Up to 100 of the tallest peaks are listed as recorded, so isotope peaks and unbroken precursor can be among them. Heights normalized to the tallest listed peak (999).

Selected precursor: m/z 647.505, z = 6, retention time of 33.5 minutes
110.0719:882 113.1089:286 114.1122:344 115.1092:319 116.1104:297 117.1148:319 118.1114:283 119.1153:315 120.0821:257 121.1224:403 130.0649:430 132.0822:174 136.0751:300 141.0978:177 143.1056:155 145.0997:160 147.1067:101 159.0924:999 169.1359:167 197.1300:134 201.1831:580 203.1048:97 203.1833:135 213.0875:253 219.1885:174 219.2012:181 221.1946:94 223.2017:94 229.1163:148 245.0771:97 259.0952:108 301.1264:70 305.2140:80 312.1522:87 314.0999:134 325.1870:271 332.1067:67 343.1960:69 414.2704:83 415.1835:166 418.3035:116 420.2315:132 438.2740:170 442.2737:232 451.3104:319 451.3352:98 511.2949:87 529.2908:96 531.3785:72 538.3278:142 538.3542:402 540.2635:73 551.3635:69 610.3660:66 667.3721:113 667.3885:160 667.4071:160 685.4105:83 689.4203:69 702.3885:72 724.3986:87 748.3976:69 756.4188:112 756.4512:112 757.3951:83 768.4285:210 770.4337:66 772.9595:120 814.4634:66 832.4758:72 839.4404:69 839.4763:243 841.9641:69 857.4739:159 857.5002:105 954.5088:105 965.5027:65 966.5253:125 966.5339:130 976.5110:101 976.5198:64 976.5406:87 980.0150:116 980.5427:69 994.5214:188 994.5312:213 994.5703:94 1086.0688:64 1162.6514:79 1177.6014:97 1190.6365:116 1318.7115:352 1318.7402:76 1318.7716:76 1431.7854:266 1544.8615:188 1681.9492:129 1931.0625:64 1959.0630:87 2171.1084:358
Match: [iTRAQ8plex]-HSVGATHPVQLIHYNPDVLDESVLWTESK[iTRAQ8plex] 0.99
Elemental formula: C161[13C]14H271N45[15N]2O52 | Matched intensity: 61% | Bond coverage: 19 of 28
Labelled peaks: 110.0719 H immonium | 113.1089 reporter ion | 114.1122 reporter ion | 115.1092 reporter ion | 116.1104 reporter ion | 117.1148 reporter ion | 118.1114 reporter ion | 119.1153 reporter ion | 121.1224 reporter ion | 136.0751 Y immonium | 159.0924 W immonium | 229.1163 int(LD) | 301.1264 int(HY) | 312.1522 int(PDV) | 325.1870 y3-H2O²⁺ | 332.1067 int(DES) | 343.1960 b4²⁺ | 414.2704 a1 | 420.2315 b6-H2O²⁺ | 442.2737 b1 | 451.3104 y1 | 511.2949 b2-H2O | 529.2908 b2 | 538.3542 y2 | 540.2635 int(PDVLD) | 610.3660 b3-H2O | 667.3721 b4-H2O | 667.3885 y3 | 756.4188 b5 | 757.3951 b18³⁺ | 768.4285 y4 | 772.9595 b12²⁺ | 832.4758 b13-H2O²⁺ | 839.4763 b6-H2O | 857.4739 b6 | 954.5088 y5 | 966.5339 a7 | 976.5198 b7-H2O | 980.0150 b15²⁺ | 994.5312 b7 | 1086.0688 b17²⁺ | 1162.6514 a9 | 1190.6365 b9 | 1318.7115 b10 | 1431.7854 b11 | 1544.8615 b12 | 1681.9492 b13 | 1959.0630 b15 | 2171.1084 b17

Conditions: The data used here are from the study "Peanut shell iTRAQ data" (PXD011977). The biological source of the sample is Arachis hypogaea. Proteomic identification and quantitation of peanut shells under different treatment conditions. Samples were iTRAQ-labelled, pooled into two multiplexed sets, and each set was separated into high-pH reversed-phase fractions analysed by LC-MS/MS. Sample conditions: run type: fraction series; material: shell; extract: high-pH reversed-phase peptide fraction; itraq channels: mixed treatment conditions. Peptides were produced with trypsin as the protease. Source instrument: TripleTOF 5600.